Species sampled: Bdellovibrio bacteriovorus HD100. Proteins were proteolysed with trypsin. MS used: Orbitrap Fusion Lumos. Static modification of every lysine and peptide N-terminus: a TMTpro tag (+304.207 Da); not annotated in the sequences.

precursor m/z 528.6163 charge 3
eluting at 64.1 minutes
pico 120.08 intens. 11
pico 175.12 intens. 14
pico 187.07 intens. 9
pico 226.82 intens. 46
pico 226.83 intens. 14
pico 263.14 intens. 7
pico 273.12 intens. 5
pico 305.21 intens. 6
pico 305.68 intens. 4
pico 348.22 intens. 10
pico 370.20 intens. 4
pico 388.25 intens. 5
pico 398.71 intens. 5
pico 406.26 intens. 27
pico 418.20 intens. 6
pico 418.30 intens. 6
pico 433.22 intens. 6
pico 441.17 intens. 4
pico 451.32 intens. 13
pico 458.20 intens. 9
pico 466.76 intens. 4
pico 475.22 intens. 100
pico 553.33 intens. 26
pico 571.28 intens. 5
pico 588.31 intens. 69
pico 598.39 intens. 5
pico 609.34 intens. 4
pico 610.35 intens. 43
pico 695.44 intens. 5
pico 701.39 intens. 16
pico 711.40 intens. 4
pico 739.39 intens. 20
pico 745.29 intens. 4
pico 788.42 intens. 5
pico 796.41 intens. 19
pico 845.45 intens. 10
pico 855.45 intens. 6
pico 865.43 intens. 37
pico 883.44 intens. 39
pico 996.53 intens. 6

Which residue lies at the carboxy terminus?
Arginine, symbol R.

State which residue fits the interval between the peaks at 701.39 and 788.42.
The gap is 87.03, which matches serine (S), residue mass 87.03.

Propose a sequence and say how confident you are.
TFGEGSLLGQDR
Assignment confidence: 0.99

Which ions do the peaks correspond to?
120.08	immonium F
175.12	y1
187.07	int(GE)
273.12	y2-NH3
305.21	whole tag
406.26	b1
418.20	y3
458.20	y4-NH3
475.22	y4
553.33	b2
571.28	y5-NH3
588.31	y5
610.35	b3
701.39	y6
711.40	a4
739.39	b4
788.42	y7
796.41	b5
845.45	y8
855.45	a6
865.43	b6-H2O
883.44	b6
996.53	b7

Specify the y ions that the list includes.
y1, y3, y4, y5, y6, y7 and y8.

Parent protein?
Transcription regulator containing cAMP-binding domain (Bd2591, Q6MK23), residues 78 to 89.

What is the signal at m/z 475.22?
Identity of m/z 475.22: y4 - the last 4 residues (GQDR), charge 1+.